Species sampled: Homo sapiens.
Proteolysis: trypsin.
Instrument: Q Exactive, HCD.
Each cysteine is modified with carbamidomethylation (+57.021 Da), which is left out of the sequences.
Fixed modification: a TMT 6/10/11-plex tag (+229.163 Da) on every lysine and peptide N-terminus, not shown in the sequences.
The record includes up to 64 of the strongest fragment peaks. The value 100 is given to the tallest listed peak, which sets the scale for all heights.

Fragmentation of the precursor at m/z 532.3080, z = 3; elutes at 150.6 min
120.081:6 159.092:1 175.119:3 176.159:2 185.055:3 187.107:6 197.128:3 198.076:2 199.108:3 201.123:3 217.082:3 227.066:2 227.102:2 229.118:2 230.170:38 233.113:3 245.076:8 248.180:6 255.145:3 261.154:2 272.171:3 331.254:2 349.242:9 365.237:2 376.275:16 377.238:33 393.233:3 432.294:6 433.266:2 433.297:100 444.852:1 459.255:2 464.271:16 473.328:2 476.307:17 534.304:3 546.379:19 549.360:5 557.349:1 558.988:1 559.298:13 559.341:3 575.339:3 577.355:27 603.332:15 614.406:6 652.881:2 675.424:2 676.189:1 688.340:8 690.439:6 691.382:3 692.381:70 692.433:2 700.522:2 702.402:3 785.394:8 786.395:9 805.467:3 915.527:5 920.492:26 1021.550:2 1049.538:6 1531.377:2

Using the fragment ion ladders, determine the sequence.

From precursor m/z 532.3080 and charge 3+, the neutral mass comes to 1593.902 Da.

With water plus a proton (19.018) as the starting point, the y ladder from the C-terminus reads:
y1 376.275: +357.257 = K(+229.16)
y2 433.297: +57.022 = G
y3 546.379: +113.082 = L/I
y4 675.424: +129.045 = E
Step from the final y ion to the whole peptide (MH+): 919.49 = an unassigned stretch

b ladder from the N-terminus, baseline proton = 1.007:
b1 377.238: +376.231 = F with the terminal +229.16
b2 476.307: +99.069 = V
b3 577.355: +101.048 = T
b4 692.381: +115.026 = D
b5 805.467: +113.086 = L/I
b6 920.492: +115.025 = D
b7 1049.538: +129.046 = E
Last b ion to whole peptide (MH+, less water): 527.36 = an unassigned stretch

Match: FVTDIDELGK, calculated mass 1593.902 Da. These steps cannot tell L from I.

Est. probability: 99%
Matched peaks:
y2: 433.297
b4: 692.381
whole tag: 230.170
b1: 377.238
b3: 577.355
b6: 920.492
y3: 546.379
b2: 476.307
y1: 376.275
a1: 349.242
internal DE: 245.076
b7: 1049.538
imm(F): 120.081
a3: 549.360
b5: 805.467
internal TD: 217.082
b3-H2O: 559.341
internal VT: 201.123
internal DI: 229.118
y4: 675.424
internal DE-H2O: 227.066